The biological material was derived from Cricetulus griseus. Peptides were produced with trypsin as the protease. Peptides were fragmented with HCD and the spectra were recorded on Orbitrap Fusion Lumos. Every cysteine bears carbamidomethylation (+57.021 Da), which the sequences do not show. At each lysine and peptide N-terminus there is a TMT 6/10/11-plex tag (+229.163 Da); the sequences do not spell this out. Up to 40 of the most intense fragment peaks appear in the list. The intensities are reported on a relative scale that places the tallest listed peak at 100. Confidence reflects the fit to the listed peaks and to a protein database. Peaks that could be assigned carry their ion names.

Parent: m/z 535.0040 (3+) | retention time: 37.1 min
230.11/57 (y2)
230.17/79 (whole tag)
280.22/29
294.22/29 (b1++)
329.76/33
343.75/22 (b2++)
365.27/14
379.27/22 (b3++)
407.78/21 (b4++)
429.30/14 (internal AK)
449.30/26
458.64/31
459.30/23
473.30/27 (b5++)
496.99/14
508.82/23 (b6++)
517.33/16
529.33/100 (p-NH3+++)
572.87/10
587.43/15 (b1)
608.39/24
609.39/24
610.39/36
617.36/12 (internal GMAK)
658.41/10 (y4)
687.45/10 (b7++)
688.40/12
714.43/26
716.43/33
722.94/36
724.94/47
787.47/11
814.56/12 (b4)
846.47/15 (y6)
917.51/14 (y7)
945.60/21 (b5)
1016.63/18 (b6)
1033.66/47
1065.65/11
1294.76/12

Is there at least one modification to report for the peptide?
None.

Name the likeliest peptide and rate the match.
1) KVAGMAKPN (firm)